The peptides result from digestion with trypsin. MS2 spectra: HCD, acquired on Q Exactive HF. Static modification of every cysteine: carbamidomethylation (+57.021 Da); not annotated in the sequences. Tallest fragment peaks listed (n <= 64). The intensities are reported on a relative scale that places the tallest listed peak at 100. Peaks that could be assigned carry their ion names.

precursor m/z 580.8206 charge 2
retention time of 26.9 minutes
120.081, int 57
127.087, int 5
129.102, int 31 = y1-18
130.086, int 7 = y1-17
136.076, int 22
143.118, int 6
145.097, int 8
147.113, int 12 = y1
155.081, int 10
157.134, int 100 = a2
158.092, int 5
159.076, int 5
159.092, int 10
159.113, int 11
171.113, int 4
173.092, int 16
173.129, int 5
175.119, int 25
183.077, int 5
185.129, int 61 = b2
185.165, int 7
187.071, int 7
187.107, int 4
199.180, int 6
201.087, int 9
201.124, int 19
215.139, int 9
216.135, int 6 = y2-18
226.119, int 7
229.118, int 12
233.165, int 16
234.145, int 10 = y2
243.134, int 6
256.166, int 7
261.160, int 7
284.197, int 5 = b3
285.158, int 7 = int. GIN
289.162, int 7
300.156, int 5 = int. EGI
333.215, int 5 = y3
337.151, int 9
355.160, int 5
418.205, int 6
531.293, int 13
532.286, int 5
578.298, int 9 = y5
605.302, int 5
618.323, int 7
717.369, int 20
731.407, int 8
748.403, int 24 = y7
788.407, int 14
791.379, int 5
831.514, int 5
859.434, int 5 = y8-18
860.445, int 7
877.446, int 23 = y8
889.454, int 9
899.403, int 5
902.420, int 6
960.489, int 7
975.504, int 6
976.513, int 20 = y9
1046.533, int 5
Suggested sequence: ALVEGINMVSK
P(correct): 50%
Next best: AIVEGINMVSK - 50%
The I/L forms fit the peaks equally well.